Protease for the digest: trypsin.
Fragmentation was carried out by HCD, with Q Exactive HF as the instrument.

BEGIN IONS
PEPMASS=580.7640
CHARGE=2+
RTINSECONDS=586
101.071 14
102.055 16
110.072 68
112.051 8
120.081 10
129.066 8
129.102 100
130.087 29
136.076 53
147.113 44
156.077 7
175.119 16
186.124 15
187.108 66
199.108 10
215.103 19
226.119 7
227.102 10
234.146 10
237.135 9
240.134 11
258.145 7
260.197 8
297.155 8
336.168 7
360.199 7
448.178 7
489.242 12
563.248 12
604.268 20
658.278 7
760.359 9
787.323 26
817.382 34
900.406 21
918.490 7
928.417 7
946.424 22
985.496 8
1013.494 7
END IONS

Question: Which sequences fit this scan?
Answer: DVEGGVDEQGR
Match confidence: firm

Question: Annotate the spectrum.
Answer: [(175.119, "y1+"), (360.199, "y3+"), (489.242, "y4+"), (604.268, "y5+"), (760.359, "y7+"), (817.382, "y8+"), (946.424, "y9+"), (215.103, "b2+"), (928.417, "y9-H2O+"), (187.108, "a2+"), (101.071, "imm(Q)"), (102.055, "imm(E)")]

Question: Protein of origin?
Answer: Tryptophan--tRNA ligase, cytoplasmic (WRS1, Q12109), residues 31 to 41.